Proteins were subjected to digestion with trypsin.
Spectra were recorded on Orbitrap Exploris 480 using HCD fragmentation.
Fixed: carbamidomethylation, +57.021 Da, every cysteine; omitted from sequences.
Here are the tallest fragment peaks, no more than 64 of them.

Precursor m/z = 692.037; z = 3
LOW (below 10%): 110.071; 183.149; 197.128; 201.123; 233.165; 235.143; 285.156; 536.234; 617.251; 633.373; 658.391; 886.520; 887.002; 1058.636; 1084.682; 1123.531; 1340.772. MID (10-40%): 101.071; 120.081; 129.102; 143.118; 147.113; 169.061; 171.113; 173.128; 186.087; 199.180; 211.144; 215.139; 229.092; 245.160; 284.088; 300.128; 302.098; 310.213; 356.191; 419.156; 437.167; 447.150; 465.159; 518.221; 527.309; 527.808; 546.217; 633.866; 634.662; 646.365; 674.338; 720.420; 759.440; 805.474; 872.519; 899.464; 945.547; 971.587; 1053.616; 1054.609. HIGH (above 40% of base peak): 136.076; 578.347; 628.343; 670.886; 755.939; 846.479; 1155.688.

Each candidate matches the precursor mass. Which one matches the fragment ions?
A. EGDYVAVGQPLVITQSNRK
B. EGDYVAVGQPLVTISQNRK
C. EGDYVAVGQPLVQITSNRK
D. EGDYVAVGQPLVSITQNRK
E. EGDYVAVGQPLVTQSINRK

The answer is D. b and y ion matches: 14 for A, 14 for B, 14 for C, 16 for D and 14 for E.

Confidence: 99%
Ion assignments:
147.113	y1
646.365	y5
759.440	y6
846.479	y7
945.547	y8
1058.636	y9
1155.688	y10
578.347	y10^2
1340.772	y12
670.886	y12^2
720.420	y13^2
755.939	y14^2
805.474	y15^2
887.002	y16^2
302.098	b3
465.159	b4
129.102	y1-H2O
633.373	y11-H2O^2
633.866	y11-NH3^2
169.061	b2-H2O
284.088	b3-H2O
447.150	b4-H2O
546.217	b5-H2O
617.251	b6-H2O
437.167	a4
143.118	int. VA-CO
171.113	int. VA
173.128	int. SI-CO
183.149	int. PL-CO
186.087	int. GQ
197.128	int. IT-H2O
201.123	int. SI
211.144	int. PL
215.139	int. IT
285.156	int. VGQ
310.213	int. PLV
356.191	int. AVGQ
101.071	imm. Q
136.076	imm. Y